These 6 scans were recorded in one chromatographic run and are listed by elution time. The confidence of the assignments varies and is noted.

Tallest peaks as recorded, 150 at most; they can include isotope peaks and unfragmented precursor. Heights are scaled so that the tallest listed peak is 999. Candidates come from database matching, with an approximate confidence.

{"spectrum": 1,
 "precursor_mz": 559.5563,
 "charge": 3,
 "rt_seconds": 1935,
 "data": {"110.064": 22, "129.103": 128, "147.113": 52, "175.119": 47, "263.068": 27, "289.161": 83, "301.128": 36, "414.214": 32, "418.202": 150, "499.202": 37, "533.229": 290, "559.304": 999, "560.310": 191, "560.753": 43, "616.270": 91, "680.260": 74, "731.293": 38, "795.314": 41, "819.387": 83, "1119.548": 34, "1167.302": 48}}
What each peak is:
* 175.119 = y1 +R
* 289.161 = y2 +N
* 418.202 = y3 +E
* 533.229 = y4 +D
* 680.260 = y5 +M(ox)
* 263.068 = b2 +M(ox)D
* 499.202 = b8++
* 616.270 = y5-CH4SO
* 731.293 = y6-CH4SO
Candidates, best first: {"M(ox)DKFETNDM(ox)DENR": 0.98}
Chemical formula: C65H101N19O29S2 | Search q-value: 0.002

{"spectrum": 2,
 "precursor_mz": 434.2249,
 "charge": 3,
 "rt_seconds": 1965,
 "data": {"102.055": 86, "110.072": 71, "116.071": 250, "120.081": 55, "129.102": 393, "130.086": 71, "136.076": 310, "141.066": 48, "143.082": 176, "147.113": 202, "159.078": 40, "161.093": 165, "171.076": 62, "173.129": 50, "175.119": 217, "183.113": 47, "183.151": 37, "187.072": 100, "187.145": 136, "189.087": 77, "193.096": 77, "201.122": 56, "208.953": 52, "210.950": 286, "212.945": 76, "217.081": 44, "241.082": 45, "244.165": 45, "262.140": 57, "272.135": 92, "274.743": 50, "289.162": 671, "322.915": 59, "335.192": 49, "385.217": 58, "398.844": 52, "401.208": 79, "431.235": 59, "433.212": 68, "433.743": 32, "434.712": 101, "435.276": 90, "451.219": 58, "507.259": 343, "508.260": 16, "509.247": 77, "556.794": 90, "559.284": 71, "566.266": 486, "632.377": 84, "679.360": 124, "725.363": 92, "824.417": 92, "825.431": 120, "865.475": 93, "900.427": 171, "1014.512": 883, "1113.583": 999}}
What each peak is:
* 175.119 = y1 +R
* 289.162 = y2 +N
* 900.427 = y7
* 507.259 = y8++ +L
* 556.794 = y9++ +V
* 189.087 = b2 +ST
* 272.135 = y2-NH3
* 171.076 = b2-H2O
* 161.093 = a2
* 102.055 = imm(E)
Candidates, best first: {"STVLNRPEDNR": 0.90}
Chemical formula: C52H89N19O20 | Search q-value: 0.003

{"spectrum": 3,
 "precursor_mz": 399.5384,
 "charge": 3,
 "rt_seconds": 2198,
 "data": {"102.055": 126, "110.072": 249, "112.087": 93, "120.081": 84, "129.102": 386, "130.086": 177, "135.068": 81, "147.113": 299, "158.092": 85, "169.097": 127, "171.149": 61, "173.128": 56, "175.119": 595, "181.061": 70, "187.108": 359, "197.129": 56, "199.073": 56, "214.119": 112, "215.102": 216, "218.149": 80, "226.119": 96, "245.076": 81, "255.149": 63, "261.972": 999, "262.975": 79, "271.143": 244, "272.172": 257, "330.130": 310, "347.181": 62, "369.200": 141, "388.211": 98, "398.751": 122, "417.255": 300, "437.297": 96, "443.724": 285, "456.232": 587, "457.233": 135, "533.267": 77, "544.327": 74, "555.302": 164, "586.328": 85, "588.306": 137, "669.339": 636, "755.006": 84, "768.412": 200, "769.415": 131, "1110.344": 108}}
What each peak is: -
Candidates, best first: no reliable match

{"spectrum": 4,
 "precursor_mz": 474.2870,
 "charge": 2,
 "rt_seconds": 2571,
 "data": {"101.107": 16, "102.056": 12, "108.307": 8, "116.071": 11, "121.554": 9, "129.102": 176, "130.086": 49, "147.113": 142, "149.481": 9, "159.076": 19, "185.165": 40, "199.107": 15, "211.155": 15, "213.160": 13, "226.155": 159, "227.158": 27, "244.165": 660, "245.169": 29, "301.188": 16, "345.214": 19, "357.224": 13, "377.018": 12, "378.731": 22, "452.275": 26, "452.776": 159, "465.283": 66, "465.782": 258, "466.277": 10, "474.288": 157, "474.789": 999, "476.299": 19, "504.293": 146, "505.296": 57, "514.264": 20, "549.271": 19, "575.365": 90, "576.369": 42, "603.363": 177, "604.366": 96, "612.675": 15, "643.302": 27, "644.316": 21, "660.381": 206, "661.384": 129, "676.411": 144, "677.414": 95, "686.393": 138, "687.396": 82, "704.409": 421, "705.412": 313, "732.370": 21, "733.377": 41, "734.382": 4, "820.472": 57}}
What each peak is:
* 147.113 = y1 +K
* 244.165 = y2 +P
* 345.214 = y3 +T
* 357.224 = b3 +RVT
* 504.293 = b4 +F
* 603.363 = b5 +V
* 704.409 = b6 +T
* 129.102 = y1-H2O
* 130.086 = y1-NH3
* 226.155 = y2-H2O
* 686.393 = b6-H2O
* 476.299 = a4
* 575.365 = a5
* 676.411 = a6
* 465.283 = prec-H2O++
* 474.288 = prec++
* 199.107 = internal TP
* 101.107 = imm(K)
* 227.158 = y2-H2O isotope
* 245.169 = y2 isotope
* 505.296 = b4 isotope
* 576.369 = a5 isotope
* 604.366 = b5 isotope
* 677.414 = a6 isotope
* 687.396 = b6-H2O isotope
* 705.412 = b6 isotope
Candidates, best first: {"RVTFVTPK": 0.85}
Chemical formula: C44H74N12O11 | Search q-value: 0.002

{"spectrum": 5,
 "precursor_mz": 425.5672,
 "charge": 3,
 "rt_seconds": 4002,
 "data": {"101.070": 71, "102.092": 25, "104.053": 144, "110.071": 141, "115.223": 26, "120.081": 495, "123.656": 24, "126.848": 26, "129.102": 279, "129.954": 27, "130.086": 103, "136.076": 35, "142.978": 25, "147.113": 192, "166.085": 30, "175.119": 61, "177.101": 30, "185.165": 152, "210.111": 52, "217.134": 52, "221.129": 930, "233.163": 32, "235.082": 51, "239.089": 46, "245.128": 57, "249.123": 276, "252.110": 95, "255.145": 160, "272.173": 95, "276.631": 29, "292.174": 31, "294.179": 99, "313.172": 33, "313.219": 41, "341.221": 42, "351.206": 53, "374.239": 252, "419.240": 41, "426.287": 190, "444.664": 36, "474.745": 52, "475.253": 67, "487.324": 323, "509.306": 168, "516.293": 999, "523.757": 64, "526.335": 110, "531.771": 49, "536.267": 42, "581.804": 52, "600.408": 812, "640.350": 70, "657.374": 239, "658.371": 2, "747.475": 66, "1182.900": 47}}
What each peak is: -
Candidates, best first: none found

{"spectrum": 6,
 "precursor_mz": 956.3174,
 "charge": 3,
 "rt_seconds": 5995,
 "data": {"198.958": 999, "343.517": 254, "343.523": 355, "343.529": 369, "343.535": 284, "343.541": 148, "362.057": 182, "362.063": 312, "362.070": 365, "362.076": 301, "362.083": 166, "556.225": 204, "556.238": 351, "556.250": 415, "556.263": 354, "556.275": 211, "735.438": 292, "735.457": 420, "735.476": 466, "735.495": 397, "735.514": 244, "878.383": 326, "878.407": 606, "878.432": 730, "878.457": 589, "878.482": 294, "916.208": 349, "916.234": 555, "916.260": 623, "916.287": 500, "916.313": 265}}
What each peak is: -
Candidates, best first: not identified

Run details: Biological source: Drosophila melanogaster. Proteomic analysis of sperm isolated from seminal vesicles of Drosophila melanogaster males to expand the sperm proteome. Sperm came from 7-day-old virgin and mated males, about 300 males pooled per replicate, with two biological replicates per condition planned. The digestion used trypsin. For these measurements the instrument was Q Exactive.